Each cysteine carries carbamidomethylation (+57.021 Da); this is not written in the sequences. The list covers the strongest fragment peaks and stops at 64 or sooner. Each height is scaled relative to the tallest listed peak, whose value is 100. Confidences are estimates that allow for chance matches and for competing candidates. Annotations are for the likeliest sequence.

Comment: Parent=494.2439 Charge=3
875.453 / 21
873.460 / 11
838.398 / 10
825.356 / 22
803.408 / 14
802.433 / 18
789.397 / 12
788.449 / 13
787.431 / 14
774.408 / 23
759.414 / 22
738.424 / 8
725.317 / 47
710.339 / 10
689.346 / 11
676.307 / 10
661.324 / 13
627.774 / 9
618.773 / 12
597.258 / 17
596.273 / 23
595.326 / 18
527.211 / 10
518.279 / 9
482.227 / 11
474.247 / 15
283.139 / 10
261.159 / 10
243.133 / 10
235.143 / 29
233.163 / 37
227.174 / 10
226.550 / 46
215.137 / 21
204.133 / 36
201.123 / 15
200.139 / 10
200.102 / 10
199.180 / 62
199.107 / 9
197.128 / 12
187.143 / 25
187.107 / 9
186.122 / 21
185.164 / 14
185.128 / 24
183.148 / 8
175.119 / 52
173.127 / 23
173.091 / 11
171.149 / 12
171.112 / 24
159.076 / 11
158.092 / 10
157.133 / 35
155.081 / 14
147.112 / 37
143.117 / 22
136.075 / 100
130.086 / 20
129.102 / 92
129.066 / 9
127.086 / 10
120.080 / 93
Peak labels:
* 147.11 = y1 +K
* 204.13 = y2 +G
* 482.23 = y4 +YD
* 597.26 = y5 +D
* 710.34 = y6 +I
* 825.36 = y7 +D
* 627.77 = y11²⁺
* 227.17 = b2 +LI
* 129.10 = y1-H2O
* 130.09 = y1-NH3
* 186.12 = y2-H2O
* 187.11 = y2-NH3
* 618.77 = y11-H2O²⁺
* 199.18 = a2
* 136.08 = imm(Y)
Best match: LIEDGKDIDYDGK
Chance of being right: 0.99
Chemical formula: C64H101N15O25
Calculated monoisotopic mass: 1479.7093 Da
Precursor error: +0.4 ppm
Share of listed intensity explained: 33%
Bonds covered: 7 of 12
Order taken from the database: E3-K6, Y10-D11

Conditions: Recorded for this sample: material: tomb wall material. Enzymatic digestion was performed using trypsin. Tandem mass spectra were obtained on Orbitrap Exploris 480.